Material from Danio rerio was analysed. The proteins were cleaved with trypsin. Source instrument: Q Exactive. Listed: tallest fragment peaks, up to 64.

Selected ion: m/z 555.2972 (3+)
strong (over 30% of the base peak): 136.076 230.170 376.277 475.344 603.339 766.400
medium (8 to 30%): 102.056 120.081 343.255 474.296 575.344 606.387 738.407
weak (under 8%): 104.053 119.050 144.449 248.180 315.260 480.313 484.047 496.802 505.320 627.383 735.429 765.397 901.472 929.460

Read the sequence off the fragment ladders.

Neutral mass 1662.870 Da (precursor m/z 555.2972, 3+).

The y ladder begins at 19.018 (water plus a proton) and is read from the C-terminus:
y1 376.277: +357.259 = K(+229.16)
y2 475.344: +99.067 = V
y3 606.387: +131.043 = M
y4 735.429: +129.042 = E
From: last y ion; to: whole peptide (MH+); difference: 928.45 = an open gap

b series | from N-terminus | start H+ (1.007):
b1 343.255: +342.248 = L/I with the terminal +229.16
b2 474.296: +131.041 = M
b3 603.339: +129.043 = E
b4 766.400: +163.061 = Y
b5 929.460: +163.060 = Y

The matched sequence, (tmt)-LMEYYEMVK(tmt), has a theoretical mass of 1662.877 Da. These steps cannot tell L from I.

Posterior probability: 99%
Explained peaks: 136.076 (imm Y) | 603.339 (b3) | 376.277 (y1) | 230.170 (tag ion) | 766.400 (b4) | 475.344 (y2) | 606.387 (y3) | 738.407 (a4) | 343.255 (b1) | 474.296 (b2) | 102.056 (imm E) | 575.344 (a3) | 901.472 (a5) | 735.429 (y4) | 929.460 (b5) | 104.053 (imm M) | 315.260 (a1)